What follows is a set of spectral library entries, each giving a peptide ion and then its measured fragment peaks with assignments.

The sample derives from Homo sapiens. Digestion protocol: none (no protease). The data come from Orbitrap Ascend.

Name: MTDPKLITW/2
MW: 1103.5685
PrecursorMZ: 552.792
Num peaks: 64
120.08 340
129.10 189
130.07 140
133.09 85
137.08 108
159.09 256 imm W
160.08 280
163.11 70
166.09 150
188.07 950
200.84 70
205.10 609 y1+
215.08 72 b2-H2O+
226.16 74
233.10 217 b2+
250.12 359
265.12 131
271.14 300
275.10 72
278.11 140
288.13 70 y2-H2O+
306.14 420 y2+
330.11 98 b3-H2O+
339.24 92 internal PKL
348.12 103 b3+
350.15 96
383.27 88
388.19 90
391.20 295
404.64 81
419.23 87 y3+
451.75 102
452.32 113 internal PKLI
456.23 89
493.21 84
494.29 130
499.30 184
500.30 332
503.76 109
567.35 218
588.95 86
603.33 102
612.38 135
613.39 267
668.40 254
682.47 107
686.35 165 b6+
698.37 254
711.45 107
712.45 399
716.41 117
739.46 104 y6-H2O+
757.46 928 y6+
799.44 345 b7+
810.56 195
811.46 116
825.54 283
872.49 273 y7+
874.49 690
882.48 215 b8-H2O+
900.49 299 b8+
902.49 999
973.54 220 y8+
1103.52 568
ID confidence: 0.99

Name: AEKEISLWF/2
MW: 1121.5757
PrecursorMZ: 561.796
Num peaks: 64
120.08 865 imm F
129.10 178
130.07 106
132.08 87
136.08 133
144.08 36
159.09 999 imm W
166.09 559 y1+
170.06 44
173.09 55 a2+
173.13 51
177.10 38
182.08 44
187.09 97
188.07 269
189.09 102
201.09 69 b2+
205.10 73
207.11 56
217.08 76
223.11 161
249.12 39
249.16 157
265.16 103
267.14 107
277.15 48 b5-H2O++
329.18 40 b3+
335.14 447
345.42 33
352.17 218 y2+
362.20 34
364.67 36
371.23 42 internal KEI
401.24 46
421.22 73
430.28 39
442.26 40
458.22 72 b4+
465.26 42
479.70 41
481.26 72
543.31 52 a5+
571.31 125 b5+
571.35 175
629.31 113
640.33 72 b6-H2O+
658.34 120 b6+
736.39 61
741.39 128
743.43 63 a7+
753.42 77 b7-H2O+
757.42 89
771.42 542 b7+
800.38 75
809.38 54
844.42 66
845.51 106
855.48 64
900.46 49
906.50 62
929.51 57 a8+
939.51 49
957.51 190 b8+
1040.25 46
ID confidence: 0.99

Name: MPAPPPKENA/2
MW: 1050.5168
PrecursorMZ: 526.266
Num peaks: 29
110.07 28
120.08 16
129.10 40
141.10 17
181.10 13
201.11 12 a2+
201.12 15
229.10 18 b2+
252.13 12
300.14 97 b3+
310.18 15
392.72 10
397.19 12 b4+
426.20 10
444.21 11 y4-NH3+
452.25 29 internal PPKE
460.75 19 y9++
516.78 14
558.29 15 y5+
591.30 12 b6+
591.92 11
655.34 82 y6+
752.39 408 y7+
823.43 75 y8+
913.16 13
914.49 23
920.48 17 y9+
1033.54 136
1050.57 999
ID confidence: 0.99

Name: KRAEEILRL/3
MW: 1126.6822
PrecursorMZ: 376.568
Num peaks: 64
110.07 143
119.05 83
120.08 613
129.10 76
135.04 46
136.08 489
159.09 87
165.05 122
166.09 113
175.12 45
182.08 119
188.07 102
192.10 118
207.11 233
220.64 64
234.63 43 b4-NH3++
235.14 69
237.12 77
253.17 57
268.18 55 b2-NH3+
288.20 248 y2+
302.67 134
338.68 59
339.71 55
342.16 181
370.89 75 precursor-NH3+++
397.22 66
401.29 475 y3+
417.71 117
421.24 110
425.21 212
433.20 44
440.26 49
447.74 156
460.26 164
468.26 88 b4-NH3+
478.75 321
487.23 75
500.30 71 y8++
506.27 88
507.26 177
514.26 94
514.37 148 y4+
529.27 999
534.27 108
594.24 50
597.30 315 b5-NH3+
604.33 123
614.32 65 b5+
615.32 122
626.41 46
643.41 77 y5+
685.36 106
728.40 80
730.40 54
738.42 50
746.35 86
747.39 92
753.31 58
764.35 108
806.42 108
859.44 73
979.57 81 b8-NH3+
997.58 133
ID confidence: 0.98

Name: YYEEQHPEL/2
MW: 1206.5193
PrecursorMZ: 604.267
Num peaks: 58
110.07 51 imm H
119.05 53
136.08 960 imm Y
147.04 11
199.11 25 internal PE-CO
221.10 17
227.10 62 internal PE
235.12 25 internal HP
241.08 15 internal EE-H2O
243.13 25 y2-H2O+
248.11 16
249.10 23
254.12 11
259.09 11 internal EE
265.12 37 internal YE-CO
293.11 32 internal YE
299.14 988 a2+
327.13 156 b2+
340.19 13 y3-H2O+
346.15 14
358.20 162 y3+
369.14 15 internal EEQ-H2O
377.16 26 internal EQH-H2O
387.15 23 internal EEQ
395.17 61 internal EQH
456.18 41 b3+
477.25 81 y4-H2O+
478.20 42
495.26 101 y4+
496.22 79
506.20 76
524.21 233 internal EEQH
550.21 11 internal YEEQ
585.22 16 b4+
606.29 41 y5-NH3+
621.26 19
623.31 55 y5+
659.28 40
687.27 107
713.28 10 b5+
732.30 26
734.35 74 y6-H2O+
750.31 59
752.36 209 y6+
768.32 13
822.34 19 a6+
845.32 13
845.37 23
850.34 37 b6+
863.39 257 y7-H2O+
881.40 999 y7+
913.37 29
1008.45 10
1026.46 33 y8-H2O+
1027.44 17 y8-NH3+
1044.46 486 y8+
1076.43 25 b8+
1207.52 60 precursor+
ID confidence: 0.99

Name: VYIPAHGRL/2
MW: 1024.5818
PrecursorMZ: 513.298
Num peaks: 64
110.07 21 imm H
118.12 32
119.05 16
120.08 72
122.08 12
126.05 13
129.10 64
132.10 17 y1+
133.09 25
136.08 181 imm Y
157.10 20
166.05 44
182.08 135
188.07 26
193.10 46
201.09 16
201.12 15
203.12 17
212.10 16
217.08 24
227.18 12
231.10 19
235.14 255 a2+
239.10 89
241.65 21 y4++
249.16 13
263.14 201 b2+
283.65 12
313.12 89
316.11 18
316.68 23
329.10 68
330.18 17
345.22 22 y3+
358.21 15 b3-H2O+
400.16 19
407.10 13
433.14 23
433.20 170
440.20 19
459.20 18
468.15 13
468.28 15
477.12 15
482.28 36 y4+
493.19 41
495.17 44
519.28 18
528.20 16
537.29 37
553.32 58 y5+
591.07 14
598.33 30
610.37 40
613.35 18
633.34 17 y6-NH3+
650.37 999 y6+
656.25 25
674.26 26
744.38 81
763.46 148 y7+
808.41 33
843.45 19
844.45 51
ID confidence: 0.99